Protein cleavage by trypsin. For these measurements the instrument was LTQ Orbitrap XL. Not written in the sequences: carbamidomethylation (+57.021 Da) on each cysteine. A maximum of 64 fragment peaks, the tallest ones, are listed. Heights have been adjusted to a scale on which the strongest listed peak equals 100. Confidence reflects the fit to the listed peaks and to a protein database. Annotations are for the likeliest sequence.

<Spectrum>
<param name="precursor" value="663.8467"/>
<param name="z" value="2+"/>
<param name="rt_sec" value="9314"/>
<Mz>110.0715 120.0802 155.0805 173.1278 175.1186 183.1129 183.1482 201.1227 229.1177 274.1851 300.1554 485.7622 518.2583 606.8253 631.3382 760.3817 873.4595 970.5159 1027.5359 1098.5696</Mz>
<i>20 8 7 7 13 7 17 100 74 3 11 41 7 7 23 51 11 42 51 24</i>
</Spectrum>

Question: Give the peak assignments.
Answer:
m/z 175.12: y1
m/z 274.19: y2
m/z 518.26: y4
m/z 631.34: y5
m/z 760.38: y6
m/z 873.46: y7
m/z 970.52: y8
m/z 485.76: y8(2+)
m/z 1027.54: y9
m/z 1098.57: y10
m/z 229.12: b2
m/z 300.16: b3
m/z 201.12: a2
m/z 155.08: int(GP)

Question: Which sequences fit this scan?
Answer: DLAGPIELDEVR
Confidence: 99%

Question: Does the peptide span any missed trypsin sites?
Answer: It has none.

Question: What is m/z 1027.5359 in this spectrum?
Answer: m/z 1027.5359 is y9: the last 9 residues (GPIELDEVR), charge 1+.

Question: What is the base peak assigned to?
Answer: Peak at m/z 201.1227, assigned a2: the first 2 residues (DL), charge 1+, minus CO.

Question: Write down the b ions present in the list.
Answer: b2 and b3.